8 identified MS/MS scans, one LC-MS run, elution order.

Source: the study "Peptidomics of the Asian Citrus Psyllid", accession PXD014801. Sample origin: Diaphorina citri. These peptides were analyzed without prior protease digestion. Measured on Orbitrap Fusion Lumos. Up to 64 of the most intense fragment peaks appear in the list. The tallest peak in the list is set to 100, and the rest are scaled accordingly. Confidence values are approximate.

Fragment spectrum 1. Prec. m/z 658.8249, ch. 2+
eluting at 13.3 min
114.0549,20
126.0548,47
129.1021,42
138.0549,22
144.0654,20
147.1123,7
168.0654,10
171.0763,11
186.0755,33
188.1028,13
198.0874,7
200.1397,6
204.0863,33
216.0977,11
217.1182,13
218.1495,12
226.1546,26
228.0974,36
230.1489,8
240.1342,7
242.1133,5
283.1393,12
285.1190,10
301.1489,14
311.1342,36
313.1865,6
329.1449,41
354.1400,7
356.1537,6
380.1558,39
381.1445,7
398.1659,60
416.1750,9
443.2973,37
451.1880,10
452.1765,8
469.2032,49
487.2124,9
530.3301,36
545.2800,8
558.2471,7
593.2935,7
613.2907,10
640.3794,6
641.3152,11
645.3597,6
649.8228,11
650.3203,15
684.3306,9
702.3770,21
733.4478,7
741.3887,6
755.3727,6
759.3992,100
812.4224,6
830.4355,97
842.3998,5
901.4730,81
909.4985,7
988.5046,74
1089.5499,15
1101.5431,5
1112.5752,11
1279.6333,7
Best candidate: (+42.01)-ANTSAAGGDSPKAK [very high]
Monoisotopic mass: 1315.6368 Da; Intensity explained: 70%; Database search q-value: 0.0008; Precursor neutral mass: 1315.635 Da; Residues the ladder does not order: P11-K12
Fragment assignments: 114.0549 = b1 | 129.1021 = y1-H2O | 147.1123 = y1 | 188.1028 = int NT-CO | 198.0874 = int NT-H2O | 200.1397 = y2-H2O | 216.0977 = int NT | 218.1495 = y2 | 226.1546 = int PK | 228.0974 = b2 | 301.1489 = a3 | 311.1342 = b3-H2O | 313.1865 = int SPK | 329.1449 = b3 | 398.1659 = b4-H2O | 416.1750 = b4 | 443.2973 = y4 | 469.2032 = b5-H2O | 487.2124 = b5 | 530.3301 = y5 | 545.2800 = y12++ | 558.2471 = b6 | 593.2935 = y13-H2O++ | 645.3597 = y6 | 649.8228 = precursor-H2O++ | 650.3203 = precursor-H2O++ isotope | 702.3770 = y7 | 741.3887 = y8-H2O | 759.3992 = y8 | 812.4224 = y9-H2O | 830.4355 = y9 | 901.4730 = y10 | 988.5046 = y11 | 1089.5499 = y12

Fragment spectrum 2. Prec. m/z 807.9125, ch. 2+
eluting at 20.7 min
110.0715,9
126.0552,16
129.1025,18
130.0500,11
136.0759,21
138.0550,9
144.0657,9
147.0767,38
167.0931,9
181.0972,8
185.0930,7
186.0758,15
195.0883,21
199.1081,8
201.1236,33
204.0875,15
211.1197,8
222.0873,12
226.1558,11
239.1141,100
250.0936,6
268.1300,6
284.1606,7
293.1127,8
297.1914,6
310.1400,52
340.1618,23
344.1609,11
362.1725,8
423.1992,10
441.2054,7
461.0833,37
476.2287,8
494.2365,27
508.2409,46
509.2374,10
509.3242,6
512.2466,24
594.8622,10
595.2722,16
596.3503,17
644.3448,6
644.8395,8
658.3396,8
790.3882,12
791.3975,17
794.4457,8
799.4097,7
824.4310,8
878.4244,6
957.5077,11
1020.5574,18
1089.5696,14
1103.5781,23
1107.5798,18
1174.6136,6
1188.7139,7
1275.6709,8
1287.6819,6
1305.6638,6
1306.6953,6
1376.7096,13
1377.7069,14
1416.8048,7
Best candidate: THTTAPKSPVSPTYQ [very high]
Monoisotopic mass: 1613.8049 Da; Intensity explained: 65%; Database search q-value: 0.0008; Precursor neutral mass: 1613.810 Da; Residues the ladder does not order: T1-H2, P6-K7, P9-V10, P12-T13
Fragment assignments: 110.0715 = H immonium | 130.0500 = y1-NH3 | 136.0759 = Y immonium | 147.0767 = y1 | 181.0972 = int PT-H2O | 185.0930 = int SP | 199.1081 = int PT | 211.1197 = a2 | 226.1558 = int PK | 239.1141 = b2 | 284.1606 = int SPV | 293.1127 = y2-NH3 | 297.1914 = int APK | 310.1400 = y2 | 340.1618 = b3 | 344.1609 = int PTY-H2O | 362.1725 = int PTY | 423.1992 = b4-H2O | 441.2054 = b4 | 494.2365 = b5-H2O | 508.2409 = y4 | 512.2466 = b5 | 595.2722 = y5 | 644.3448 = b13-H2O++ | 791.3975 = y7 | 824.4310 = b8 | 878.4244 = y8 | 1020.5574 = b10 | 1089.5696 = b11-H2O | 1103.5781 = y10 | 1107.5798 = b11 | 1174.6136 = y11 | 1275.6709 = y12 | 1287.6819 = b13-H2O | 1376.7096 = y13 | 1377.7069 = y13 isotope

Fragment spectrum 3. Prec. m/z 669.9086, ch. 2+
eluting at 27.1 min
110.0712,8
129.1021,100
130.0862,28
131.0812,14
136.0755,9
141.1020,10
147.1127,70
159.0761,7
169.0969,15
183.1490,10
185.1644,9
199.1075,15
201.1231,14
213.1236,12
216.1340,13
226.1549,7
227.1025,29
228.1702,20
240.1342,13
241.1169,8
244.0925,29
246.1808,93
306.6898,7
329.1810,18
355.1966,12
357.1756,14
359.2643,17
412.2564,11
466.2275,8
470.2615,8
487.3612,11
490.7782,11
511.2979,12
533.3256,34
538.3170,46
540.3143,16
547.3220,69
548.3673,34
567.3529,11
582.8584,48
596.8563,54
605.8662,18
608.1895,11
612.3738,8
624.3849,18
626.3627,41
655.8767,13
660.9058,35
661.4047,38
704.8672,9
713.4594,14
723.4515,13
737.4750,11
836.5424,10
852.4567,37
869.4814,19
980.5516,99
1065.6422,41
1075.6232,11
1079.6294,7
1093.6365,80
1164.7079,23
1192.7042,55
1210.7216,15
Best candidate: AGDLLRPEKIVK [very high]
Monoisotopic mass: 1337.8031 Da; Intensity explained: 73%; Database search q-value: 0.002; Precursor neutral mass: 1337.803 Da; Residues the ladder does not order: A1-D3, P7-E8
Fragment assignments: 129.1021 = y1-H2O | 130.0862 = y1-NH3 | 147.1127 = y1 | 199.1075 = int PE-CO | 227.1025 = int PE | 228.1702 = y2-H2O | 244.0925 = b3 | 246.1808 = y2 | 329.1810 = a4 | 355.1966 = int PEK | 357.1756 = b4 | 359.2643 = y3 | 470.2615 = b5 | 487.3612 = y4 | 490.7782 = b9++ | 511.2979 = int RPEK | 538.3170 = b10-H2O++ | 547.3220 = b10++ | 548.3673 = y9++ | 567.3529 = int PEKIV | 596.8563 = b11++ | 626.3627 = b6 | 660.9058 = precursor-H2O++ | 661.4047 = precursor-H2O++ isotope | 713.4594 = y6 | 852.4567 = b8 | 980.5516 = b9 | 1065.6422 = a10 | 1075.6232 = b10-H2O | 1093.6365 = b10 | 1164.7079 = a11 | 1192.7042 = b11

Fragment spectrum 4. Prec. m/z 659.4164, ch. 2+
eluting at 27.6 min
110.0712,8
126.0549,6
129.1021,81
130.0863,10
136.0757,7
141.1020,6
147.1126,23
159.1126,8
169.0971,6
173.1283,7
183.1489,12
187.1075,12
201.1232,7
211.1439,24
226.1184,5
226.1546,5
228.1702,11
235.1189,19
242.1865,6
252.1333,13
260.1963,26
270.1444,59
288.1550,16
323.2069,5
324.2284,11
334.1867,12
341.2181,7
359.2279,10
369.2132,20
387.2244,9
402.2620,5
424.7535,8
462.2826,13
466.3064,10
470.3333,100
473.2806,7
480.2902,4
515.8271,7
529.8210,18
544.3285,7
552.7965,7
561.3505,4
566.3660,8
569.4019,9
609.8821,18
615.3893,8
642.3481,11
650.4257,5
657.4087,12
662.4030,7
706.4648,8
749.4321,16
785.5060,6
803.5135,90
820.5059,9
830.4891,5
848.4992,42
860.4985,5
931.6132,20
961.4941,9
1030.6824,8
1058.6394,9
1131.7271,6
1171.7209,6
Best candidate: VSTVKPHVPLIK [very high]
Monoisotopic mass: 1316.8180 Da; Intensity explained: 87%; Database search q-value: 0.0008; Precursor neutral mass: 1316.818 Da; Residues the ladder does not order: none
Fragment assignments: 110.0712 = H immonium | 129.1021 = y1-H2O | 130.0863 = y1-NH3 | 147.1126 = y1 | 159.1126 = a2 | 169.0971 = b2-H2O | 173.1283 = int TV-CO | 183.1489 = int PL-CO | 187.1075 = b2 | 201.1232 = int TV | 211.1439 = int PL | 226.1546 = int KP | 228.1702 = int VK | 235.1189 = int PH | 242.1865 = y2-H2O | 260.1963 = y2 | 270.1444 = b3-H2O | 288.1550 = b3 | 324.2284 = int PLI | 334.1867 = int PHV | 359.2279 = a4 | 369.2132 = b4-H2O | 387.2244 = b4 | 402.2620 = y7++ | 424.7535 = b8++ | 462.2826 = int VKPH | 466.3064 = y8++ | 470.3333 = y4 | 473.2806 = b9++ | 529.8210 = b10++ | 544.3285 = int PHVPL | 566.3660 = y10++ | 569.4019 = y5 | 609.8821 = y11++ | 657.4087 = int PHVPLI | 706.4648 = y6 | 749.4321 = b7 | 803.5135 = y7 | 820.5059 = a8 | 830.4891 = b8-H2O | 848.4992 = b8 | 931.6132 = y8 | 1030.6824 = y9 | 1058.6394 = b10 | 1131.7271 = y10 | 1171.7209 = b11

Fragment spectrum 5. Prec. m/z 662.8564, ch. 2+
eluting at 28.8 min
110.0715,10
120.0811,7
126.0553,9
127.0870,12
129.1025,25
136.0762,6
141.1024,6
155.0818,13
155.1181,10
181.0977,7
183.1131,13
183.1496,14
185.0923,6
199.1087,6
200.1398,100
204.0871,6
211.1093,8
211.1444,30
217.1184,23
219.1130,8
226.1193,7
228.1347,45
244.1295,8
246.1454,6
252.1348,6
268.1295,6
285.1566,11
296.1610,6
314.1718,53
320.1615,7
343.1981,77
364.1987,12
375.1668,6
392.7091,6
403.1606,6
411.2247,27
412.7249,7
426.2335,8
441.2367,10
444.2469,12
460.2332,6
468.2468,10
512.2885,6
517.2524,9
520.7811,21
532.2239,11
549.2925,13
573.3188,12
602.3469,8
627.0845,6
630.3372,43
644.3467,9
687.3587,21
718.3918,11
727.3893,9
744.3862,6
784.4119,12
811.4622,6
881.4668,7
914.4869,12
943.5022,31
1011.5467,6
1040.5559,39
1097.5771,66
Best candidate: NIGPPQHIGPPPT [very high]
Monoisotopic mass: 1323.6935 Da; Intensity explained: 61%; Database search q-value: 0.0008; Precursor neutral mass: 1323.698 Da; Residues the ladder does not order: N1-I2, P5-Q6, P12-T13
Fragment assignments: 110.0715 = H immonium | 127.0870 = int GP-CO | 155.0818 = int GP | 199.1087 = y2-H2O | 200.1398 = a2 | 211.1093 = b2-NH3 | 217.1184 = y2 | 226.1193 = int PQ | 228.1347 = b2 | 252.1348 = int GPP | 268.1295 = b3-NH3 | 285.1566 = b3 | 296.1610 = y3-H2O | 314.1718 = y3 | 364.1987 = b4-H2O | 411.2247 = y4 | 460.2332 = int PPQH | 468.2468 = y5 | 520.7811 = y10++ | 549.2925 = y11++ | 573.3188 = int PPQHI | 630.3372 = int PPQHIG | 718.3918 = y7 | 744.3862 = b7 | 914.4869 = b9 | 943.5022 = y9 | 1011.5467 = b10 | 1040.5559 = y10 | 1097.5771 = y11

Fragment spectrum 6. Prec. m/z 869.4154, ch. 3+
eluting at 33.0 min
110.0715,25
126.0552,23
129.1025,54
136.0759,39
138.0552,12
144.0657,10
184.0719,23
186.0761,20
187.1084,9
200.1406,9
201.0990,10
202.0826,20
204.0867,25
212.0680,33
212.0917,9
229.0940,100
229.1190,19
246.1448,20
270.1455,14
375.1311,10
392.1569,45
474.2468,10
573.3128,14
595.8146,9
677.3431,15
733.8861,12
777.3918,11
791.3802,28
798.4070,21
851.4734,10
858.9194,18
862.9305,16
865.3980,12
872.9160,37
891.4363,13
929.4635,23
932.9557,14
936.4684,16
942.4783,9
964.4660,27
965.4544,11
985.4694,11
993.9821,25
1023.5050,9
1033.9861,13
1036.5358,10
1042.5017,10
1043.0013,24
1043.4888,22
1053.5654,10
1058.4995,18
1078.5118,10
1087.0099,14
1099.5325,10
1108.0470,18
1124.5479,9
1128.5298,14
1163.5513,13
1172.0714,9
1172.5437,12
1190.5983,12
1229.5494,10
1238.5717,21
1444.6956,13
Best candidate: NNYPGYRVPPGTQHYIEEGTSNL [very high]
Monoisotopic mass: 2605.2197 Da; Intensity explained: 56%; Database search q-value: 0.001; Precursor neutral mass: 2605.224 Da; Residues the ladder does not order: P4-R7, P9-Q13, T20-S21, N22-L23
Fragment assignments: 110.0715 = H immonium | 136.0759 = Y immonium | 184.0719 = int SN-H2O | 201.0990 = a2 | 202.0826 = int SN | 212.0680 = b2-NH3 | 229.0940 = b2 | 229.1190 = y2-NH3 | 246.1448 = y2 | 375.1311 = b3-NH3 | 392.1569 = b3 | 474.2468 = int PGYR | 573.3128 = int PGYRV | 791.3802 = b14++ | 865.3980 = b7 | 872.9160 = b15++ | 929.4635 = b16++ | 936.4684 = a8 | 964.4660 = b8 | 985.4694 = b17-NH3++ | 993.9821 = b17++ | 1058.4995 = b18++ | 1087.0099 = b19++ | 1099.5325 = y20-NH3++ | 1108.0470 = y20++ | 1128.5298 = b20-H2O++ | 1172.5437 = b21-NH3++ | 1229.5494 = b22-NH3++ | 1444.6956 = b13

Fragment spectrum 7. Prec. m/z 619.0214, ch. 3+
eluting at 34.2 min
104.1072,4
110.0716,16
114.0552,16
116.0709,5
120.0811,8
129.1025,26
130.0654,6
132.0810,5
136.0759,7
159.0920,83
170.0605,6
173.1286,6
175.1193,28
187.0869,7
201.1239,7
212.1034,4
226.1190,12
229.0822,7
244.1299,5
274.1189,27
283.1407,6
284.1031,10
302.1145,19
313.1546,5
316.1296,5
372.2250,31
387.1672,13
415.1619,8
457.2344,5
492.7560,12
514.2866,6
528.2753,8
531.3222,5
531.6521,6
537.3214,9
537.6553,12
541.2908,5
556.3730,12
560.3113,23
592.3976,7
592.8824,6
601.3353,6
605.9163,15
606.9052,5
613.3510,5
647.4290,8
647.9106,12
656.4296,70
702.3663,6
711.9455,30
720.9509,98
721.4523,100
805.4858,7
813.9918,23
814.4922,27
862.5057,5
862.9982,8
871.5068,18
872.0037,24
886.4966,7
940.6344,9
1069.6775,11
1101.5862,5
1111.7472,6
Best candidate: (+42.01)-ADWETVTILRKKPQK [high]
Monoisotopic mass: 1854.0363 Da; Intensity explained: 70%; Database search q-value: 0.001; Precursor neutral mass: 1854.042 Da; Residues the ladder does not order: T5-V6, T7-K12, P13-K15
Fragment assignments: 114.0552 = b1 | 129.1025 = y1-H2O | 159.0920 = W immonium | 173.1286 = int TV-CO | 201.1239 = int TV | 226.1190 = int PQ | 229.0822 = b2 | 274.1189 = int DW-CO | 302.1145 = int DW | 316.1296 = int WE | 372.2250 = y3 | 387.1672 = a3 | 415.1619 = b3 | 556.3730 = y9++ | 613.3510 = precursor-NH3+++ | 647.4290 = y11-H2O++ | 647.9106 = y11-NH3++ | 656.4296 = y11++ | 711.9455 = y12-H2O++ | 720.9509 = y12++ | 721.4523 = y12++ isotope | 805.4858 = y13-NH3++ | 813.9918 = y13++ | 814.4922 = y13++ isotope | 862.5057 = y14-H2O++ | 862.9982 = y14-NH3++ | 871.5068 = y14++ | 872.0037 = y14++ isotope

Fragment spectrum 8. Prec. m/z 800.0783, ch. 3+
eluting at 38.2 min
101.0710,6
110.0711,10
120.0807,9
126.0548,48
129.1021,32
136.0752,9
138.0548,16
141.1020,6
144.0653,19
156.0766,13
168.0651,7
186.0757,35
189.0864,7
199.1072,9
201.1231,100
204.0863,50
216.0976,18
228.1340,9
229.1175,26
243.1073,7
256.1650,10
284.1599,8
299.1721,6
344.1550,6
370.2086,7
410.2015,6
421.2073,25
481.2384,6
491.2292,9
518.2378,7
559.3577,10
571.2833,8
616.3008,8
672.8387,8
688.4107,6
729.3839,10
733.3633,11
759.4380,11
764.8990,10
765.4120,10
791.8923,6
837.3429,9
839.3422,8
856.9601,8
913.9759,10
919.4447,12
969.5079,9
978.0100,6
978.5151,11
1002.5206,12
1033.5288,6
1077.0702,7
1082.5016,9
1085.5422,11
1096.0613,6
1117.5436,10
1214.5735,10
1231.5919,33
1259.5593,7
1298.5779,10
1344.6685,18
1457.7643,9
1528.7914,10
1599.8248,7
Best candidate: DISQQNLAALINDNEAEGNKIK [very high]
Monoisotopic mass: 2397.2136 Da; Intensity explained: 53%; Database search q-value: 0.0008; Precursor neutral mass: 2397.213 Da; Residues the ladder does not order: D1-I2, S3-Q4, N14-E15, A16-E17, G18-K22
Fragment assignments: 101.0710 = Q immonium | 129.1021 = y1-H2O | 201.1231 = a2 | 216.0976 = int SQ | 228.1340 = int NL | 229.1175 = b2 | 243.1073 = int QN | 256.1650 = int LAA | 299.1721 = int NLA | 344.1550 = int SQQ | 370.2086 = int NLAA | 559.3577 = y5 | 616.3008 = y11++ | 672.8387 = y12++ | 729.3839 = y13++ | 759.4380 = y7 | 764.8990 = y14++ | 791.8923 = y15-NH3++ | 856.9601 = y16++ | 913.9759 = y17++ | 969.5079 = y18-NH3++ | 978.0100 = y18++ | 978.5151 = y18++ isotope | 1002.5206 = y9 | 1033.5288 = y19-NH3++ | 1085.5422 = y20++ | 1117.5436 = y10 | 1214.5735 = y11-NH3 | 1231.5919 = y11 | 1344.6685 = y12 | 1457.7643 = y13 | 1528.7914 = y14 | 1599.8248 = y15